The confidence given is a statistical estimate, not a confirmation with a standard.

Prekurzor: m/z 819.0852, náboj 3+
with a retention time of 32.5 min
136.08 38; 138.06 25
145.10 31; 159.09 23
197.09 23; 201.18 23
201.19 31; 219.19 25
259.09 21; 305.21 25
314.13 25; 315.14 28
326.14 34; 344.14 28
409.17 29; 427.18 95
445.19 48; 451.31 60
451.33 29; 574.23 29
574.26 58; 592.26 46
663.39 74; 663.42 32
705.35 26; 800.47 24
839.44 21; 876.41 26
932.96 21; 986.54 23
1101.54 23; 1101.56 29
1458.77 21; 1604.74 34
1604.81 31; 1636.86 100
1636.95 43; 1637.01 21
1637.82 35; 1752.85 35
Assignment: [+42.0106]-ATETFLFTSESVNEGHPDK[+304.2054]
Certainty: 0.90
Other possibilities: nothing close
Mods: acetylation on the N-terminus and an iTRAQ 8-plex tag on K19 | Molecular formula: C101[13C]7H163N26[15N]O38 | Calculated mass: 2454.1858 Da | Precursor error: +19.5 ppm | Matched intensity: 37% | Cleavages seen: 7 of 18 | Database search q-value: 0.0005
Matched peaks: 197.09 [b2-H2O]; 326.14 [b3-H2O]; 344.14 [b3]; 427.18 [b4-H2O]; 445.19 [b4]; 451.31 [y1]; 574.26 [b5-H2O]; 592.26 [b5]; 663.39 [y3]; 705.35 [b6]; 800.47 [y4]

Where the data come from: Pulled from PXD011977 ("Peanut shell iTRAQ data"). organism=Arachis hypogaea. Sample details: run type: fraction series; material: shell; extract: high-pH reversed-phase peptide fraction; itraq channels: mixed treatment conditions. For digestion, trypsin was used. Acquisition was done on TripleTOF 5600.